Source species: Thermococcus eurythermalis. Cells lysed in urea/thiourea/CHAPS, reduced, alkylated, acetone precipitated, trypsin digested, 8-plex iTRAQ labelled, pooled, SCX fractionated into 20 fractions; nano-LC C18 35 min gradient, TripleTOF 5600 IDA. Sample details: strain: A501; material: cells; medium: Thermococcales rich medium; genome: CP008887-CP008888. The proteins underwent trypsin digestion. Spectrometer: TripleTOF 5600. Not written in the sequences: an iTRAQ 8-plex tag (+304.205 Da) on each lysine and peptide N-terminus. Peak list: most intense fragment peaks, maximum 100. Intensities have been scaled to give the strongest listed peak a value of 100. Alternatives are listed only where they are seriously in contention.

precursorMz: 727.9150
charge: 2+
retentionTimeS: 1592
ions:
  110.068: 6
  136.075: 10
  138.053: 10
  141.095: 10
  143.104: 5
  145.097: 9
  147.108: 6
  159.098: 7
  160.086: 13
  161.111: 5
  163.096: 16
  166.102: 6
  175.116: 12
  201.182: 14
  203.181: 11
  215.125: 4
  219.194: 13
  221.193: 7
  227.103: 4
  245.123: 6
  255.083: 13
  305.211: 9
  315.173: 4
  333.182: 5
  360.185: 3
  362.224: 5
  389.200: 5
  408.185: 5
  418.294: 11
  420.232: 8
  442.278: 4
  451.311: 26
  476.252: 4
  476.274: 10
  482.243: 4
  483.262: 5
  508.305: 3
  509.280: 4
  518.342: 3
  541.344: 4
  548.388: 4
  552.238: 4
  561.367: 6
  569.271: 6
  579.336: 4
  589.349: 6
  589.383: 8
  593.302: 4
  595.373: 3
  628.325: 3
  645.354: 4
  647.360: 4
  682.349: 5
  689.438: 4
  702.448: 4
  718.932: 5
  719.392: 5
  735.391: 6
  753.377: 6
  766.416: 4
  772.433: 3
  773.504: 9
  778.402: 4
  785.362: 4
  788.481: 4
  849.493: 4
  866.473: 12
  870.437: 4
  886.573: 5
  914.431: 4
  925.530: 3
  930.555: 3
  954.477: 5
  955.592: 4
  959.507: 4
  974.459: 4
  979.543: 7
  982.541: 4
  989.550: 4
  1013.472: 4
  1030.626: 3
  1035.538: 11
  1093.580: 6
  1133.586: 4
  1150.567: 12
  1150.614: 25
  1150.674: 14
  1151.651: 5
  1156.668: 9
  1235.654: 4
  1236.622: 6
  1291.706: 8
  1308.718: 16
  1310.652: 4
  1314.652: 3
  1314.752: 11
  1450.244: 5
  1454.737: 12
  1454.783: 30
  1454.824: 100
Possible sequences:
* GNLIALSGYSR | 99%
Theoretical neutral mass: 1453.8196 Da
Explained intensity: 30%
Bond coverage: 9 of 10
Protein: Uncharacterized protein (TEU_01070, A0A097QRD8)
Location: 138-148
Taxon: Thermococcus eurythermalis
Precursor neutral mass: 1453.815 Da
Identified fragments: 175.116 = y1; 482.243 = y4; 569.271 = y5; 682.349 = y6; 753.377 = y7; 866.473 = y8; 979.543 = y9; 1093.580 = y10; 476.274 = b2; 589.349 = b3; 702.448 = b4; 886.573 = b6; 1030.626 = b8; 245.123 = y2-NH3; 408.185 = y3-NH3; 552.238 = y5-NH3; 735.391 = y7-H2O; 955.592 = b7-H2O; 561.367 = a3; 719.392 = prec-NH3^2; 1454.824 = prec; 136.075 = imm Y; 305.211 = whole tag